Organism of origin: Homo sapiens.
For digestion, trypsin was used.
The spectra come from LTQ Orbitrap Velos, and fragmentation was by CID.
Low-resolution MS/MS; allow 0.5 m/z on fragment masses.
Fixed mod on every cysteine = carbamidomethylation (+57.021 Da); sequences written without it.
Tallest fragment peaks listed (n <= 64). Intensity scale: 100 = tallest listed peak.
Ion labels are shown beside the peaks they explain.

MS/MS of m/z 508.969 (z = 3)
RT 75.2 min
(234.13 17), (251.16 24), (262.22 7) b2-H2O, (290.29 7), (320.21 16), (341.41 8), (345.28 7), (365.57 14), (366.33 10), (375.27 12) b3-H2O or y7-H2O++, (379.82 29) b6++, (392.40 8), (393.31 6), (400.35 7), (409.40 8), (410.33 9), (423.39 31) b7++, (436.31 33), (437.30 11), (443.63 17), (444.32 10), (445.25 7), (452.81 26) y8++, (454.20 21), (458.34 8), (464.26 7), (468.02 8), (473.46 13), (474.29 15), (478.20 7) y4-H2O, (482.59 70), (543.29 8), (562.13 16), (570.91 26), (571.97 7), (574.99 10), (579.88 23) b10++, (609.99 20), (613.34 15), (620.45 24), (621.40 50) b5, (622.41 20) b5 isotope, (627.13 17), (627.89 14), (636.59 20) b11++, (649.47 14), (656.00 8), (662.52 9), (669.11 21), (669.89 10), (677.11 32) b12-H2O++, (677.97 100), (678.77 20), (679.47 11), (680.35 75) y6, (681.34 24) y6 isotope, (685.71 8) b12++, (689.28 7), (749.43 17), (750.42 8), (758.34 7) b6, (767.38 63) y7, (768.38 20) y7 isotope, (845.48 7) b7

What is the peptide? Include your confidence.
R[Label:13C(6)15N(4)]LIDLHSPSEIVK[Label:13C(6)15N(2)], 99%

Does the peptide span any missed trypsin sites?
No.

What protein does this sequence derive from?
Small ribosomal subunit protein uS10 (RPS20, P60866), residues 87 to 99.